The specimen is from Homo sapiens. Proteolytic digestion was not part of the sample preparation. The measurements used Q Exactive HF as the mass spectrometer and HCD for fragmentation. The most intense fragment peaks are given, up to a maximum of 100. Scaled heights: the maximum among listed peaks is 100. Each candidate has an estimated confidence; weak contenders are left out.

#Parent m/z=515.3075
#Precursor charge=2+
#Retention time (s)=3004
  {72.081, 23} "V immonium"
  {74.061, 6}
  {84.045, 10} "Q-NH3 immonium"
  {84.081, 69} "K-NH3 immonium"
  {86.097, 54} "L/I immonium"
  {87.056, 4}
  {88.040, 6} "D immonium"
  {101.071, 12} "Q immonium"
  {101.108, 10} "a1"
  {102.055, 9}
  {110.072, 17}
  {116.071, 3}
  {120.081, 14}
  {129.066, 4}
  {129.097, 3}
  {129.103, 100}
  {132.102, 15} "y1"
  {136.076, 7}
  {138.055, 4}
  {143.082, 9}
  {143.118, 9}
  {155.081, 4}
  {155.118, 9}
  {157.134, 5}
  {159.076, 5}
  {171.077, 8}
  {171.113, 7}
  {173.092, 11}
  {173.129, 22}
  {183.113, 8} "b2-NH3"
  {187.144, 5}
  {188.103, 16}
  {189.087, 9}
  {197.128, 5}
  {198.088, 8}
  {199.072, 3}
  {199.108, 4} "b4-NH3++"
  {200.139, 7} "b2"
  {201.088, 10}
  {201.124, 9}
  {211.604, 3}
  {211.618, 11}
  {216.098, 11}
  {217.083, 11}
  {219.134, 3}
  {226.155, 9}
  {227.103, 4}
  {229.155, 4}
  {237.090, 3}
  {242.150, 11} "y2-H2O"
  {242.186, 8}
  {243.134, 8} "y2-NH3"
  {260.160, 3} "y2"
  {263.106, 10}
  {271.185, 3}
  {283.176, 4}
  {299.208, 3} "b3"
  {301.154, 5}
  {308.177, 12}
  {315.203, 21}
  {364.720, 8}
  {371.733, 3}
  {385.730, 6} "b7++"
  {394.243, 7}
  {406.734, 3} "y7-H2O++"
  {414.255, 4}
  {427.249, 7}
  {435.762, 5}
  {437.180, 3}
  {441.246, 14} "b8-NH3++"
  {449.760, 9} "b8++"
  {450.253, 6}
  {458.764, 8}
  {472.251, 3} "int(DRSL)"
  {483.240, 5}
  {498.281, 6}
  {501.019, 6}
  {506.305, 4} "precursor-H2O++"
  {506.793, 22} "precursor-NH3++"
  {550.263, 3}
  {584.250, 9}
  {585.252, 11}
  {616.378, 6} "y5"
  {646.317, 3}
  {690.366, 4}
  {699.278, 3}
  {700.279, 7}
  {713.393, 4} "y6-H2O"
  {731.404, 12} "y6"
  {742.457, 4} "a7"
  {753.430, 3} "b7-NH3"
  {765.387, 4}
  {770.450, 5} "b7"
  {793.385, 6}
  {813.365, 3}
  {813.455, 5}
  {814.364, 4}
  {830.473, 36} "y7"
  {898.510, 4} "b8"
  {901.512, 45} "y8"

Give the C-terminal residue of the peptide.
It is leucine or isoleucine (L/I).

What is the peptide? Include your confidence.
KAVDRSLQL
Conf.: near certain, 99%

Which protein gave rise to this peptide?
Protein bicaudal D homolog 1 (BICD1, Q96G01), residues 641 to 649.